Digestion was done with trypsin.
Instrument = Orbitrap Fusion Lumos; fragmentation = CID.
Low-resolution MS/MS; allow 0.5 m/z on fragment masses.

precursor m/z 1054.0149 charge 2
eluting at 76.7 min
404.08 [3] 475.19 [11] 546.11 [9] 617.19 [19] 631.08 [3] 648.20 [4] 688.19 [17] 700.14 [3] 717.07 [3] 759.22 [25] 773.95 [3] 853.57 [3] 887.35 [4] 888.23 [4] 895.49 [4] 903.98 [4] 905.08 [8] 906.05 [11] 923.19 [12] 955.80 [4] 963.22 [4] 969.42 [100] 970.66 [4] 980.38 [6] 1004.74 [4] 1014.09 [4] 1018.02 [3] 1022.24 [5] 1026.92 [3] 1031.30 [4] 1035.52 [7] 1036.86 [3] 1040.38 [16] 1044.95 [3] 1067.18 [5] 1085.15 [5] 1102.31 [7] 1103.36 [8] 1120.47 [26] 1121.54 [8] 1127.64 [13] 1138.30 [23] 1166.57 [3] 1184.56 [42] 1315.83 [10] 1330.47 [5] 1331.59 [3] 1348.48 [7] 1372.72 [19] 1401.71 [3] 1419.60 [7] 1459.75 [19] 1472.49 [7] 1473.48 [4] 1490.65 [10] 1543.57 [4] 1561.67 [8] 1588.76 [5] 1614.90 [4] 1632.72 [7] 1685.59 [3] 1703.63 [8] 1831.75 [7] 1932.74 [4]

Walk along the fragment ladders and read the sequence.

The precursor's neutral mass is 2106.015 Da, given m/z 1054.0149 and charge 2+.

The y series goes from the C-terminus, and its starting value is water plus a proton (19.018):
y(n) 404.08: +385.06 = an open gap
y(n) 475.19: +71.11 = A
y(n) 546.11: +70.92 = A
y(n) 617.19: +71.08 = A
y(n) 688.19: +71.00 = A
y(n) 759.22: +71.03 = A
y(n) 969.42: +210.20 = a gap that may be L/I + P (this step gives no order)
y(n) 1040.38: +70.96 = A
y(n) 1127.64: +87.26 = S
y(n) 1184.56: +56.92 = G
y(n) 1315.83: +131.27 = M
y(n) 1372.72: +56.89 = G
y(n) 1459.75: +87.03 = S
y(n) 1588.76: +129.01 = E
MH+ minus the last y ion: 518.26 = an open gap

The b series is read from the N-terminus and starts from a proton (1.007):
b(n) 648.20: +647.19 = an open gap
b(n) 923.19: +274.99 = a gap that may be F + K/Q, or K/Q + M(+15.99) (this step gives no order)
b(n) 980.38: +57.19 = G
b(n) 1067.18: +86.80 = S
b(n) 1138.30: +71.12 = A
b(n) 1348.48: +210.18 = a gap that may be L/I + P (this step gives no order)
b(n) 1419.60: +71.12 = A
b(n) 1490.65: +71.05 = A
b(n) 1561.67: +71.02 = A
b(n) 1632.72: +71.05 = A
b(n) 1703.63: +70.91 = A
b(n) 1831.75: +128.12 = K/Q
b(n) 1932.74: +100.99 = T
Remaining mass between the last b ion and MH+ - H2O: 156.27 = R

What the steps support is (518.26 Da)ESGMGSA(210.18 Da)AAAAA(K/Q)TR; they leave the rest open.

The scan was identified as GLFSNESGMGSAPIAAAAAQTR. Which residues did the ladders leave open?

Gap 518.26 -> GLFSN (518.249)
Gap 210.18 -> PI (210.137)
Its calculated mass is 2106.016 Da, and the precursor gives 2106.015.

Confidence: firm, 99%
Peak annotations: 969.42 [y10] | 1184.56 [y13] | 1120.47 [b12-H2O] | 759.22 [y8] | 1138.30 [b12] | 617.19 [y6] | 1459.75 [y16] | 1372.72 [y15] | 688.19 [y7] | 1040.38 [y11] | 1127.64 [y12] | 923.19 [b9] | 475.19 [y4] | 906.05 [b9-NH3] | 1490.65 [b16] | 1315.83 [y14] | 546.11 [y5] | 1121.54 [b12-H2O M+1] | 1561.67 [b17] | 1703.63 [b19] | 1348.48 [b14] | 1632.72 [b18] | 1831.75 [b20] | 1419.60 [b15] | 1472.49 [b16-H2O] | 980.38 [b10] | 1330.47 [b14-H2O] | 1067.18 [b11] | 1588.76 [y17] | 1543.57 [b17-H2O] | 648.20 [b6] | 963.22 [b10-NH3] | 1932.74 [b21] | 1166.57 [y13-H2O] | 1401.71 [b15-H2O] | 631.08 [b6-NH3] | 404.08 [y3] | 1044.95 [p-H2O²⁺] | 717.07 [b7-H2O]